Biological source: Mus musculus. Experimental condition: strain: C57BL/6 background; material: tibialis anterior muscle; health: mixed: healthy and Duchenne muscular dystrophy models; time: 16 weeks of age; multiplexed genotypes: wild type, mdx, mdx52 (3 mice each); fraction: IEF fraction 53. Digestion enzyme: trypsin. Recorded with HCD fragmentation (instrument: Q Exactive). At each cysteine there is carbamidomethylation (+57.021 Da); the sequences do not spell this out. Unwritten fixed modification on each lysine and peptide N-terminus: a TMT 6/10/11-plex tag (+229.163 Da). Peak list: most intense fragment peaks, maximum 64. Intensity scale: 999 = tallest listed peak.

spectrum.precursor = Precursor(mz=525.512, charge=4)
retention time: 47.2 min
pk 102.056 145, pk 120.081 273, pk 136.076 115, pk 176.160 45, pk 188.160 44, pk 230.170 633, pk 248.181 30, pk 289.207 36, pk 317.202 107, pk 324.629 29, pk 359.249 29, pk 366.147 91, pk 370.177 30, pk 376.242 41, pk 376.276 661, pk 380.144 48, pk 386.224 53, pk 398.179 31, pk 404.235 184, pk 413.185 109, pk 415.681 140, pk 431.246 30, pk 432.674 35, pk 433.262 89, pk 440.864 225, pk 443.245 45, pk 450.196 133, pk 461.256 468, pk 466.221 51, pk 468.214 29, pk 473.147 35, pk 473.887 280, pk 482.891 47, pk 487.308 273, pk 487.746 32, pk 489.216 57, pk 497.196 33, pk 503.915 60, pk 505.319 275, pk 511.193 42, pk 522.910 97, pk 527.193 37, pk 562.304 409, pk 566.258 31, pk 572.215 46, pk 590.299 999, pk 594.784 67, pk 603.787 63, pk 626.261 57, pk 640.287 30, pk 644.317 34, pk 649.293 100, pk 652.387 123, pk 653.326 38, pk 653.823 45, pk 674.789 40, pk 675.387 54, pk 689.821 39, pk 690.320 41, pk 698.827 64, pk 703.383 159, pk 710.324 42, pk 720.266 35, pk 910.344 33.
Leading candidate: unknown
Observed mass: 2098.019 Da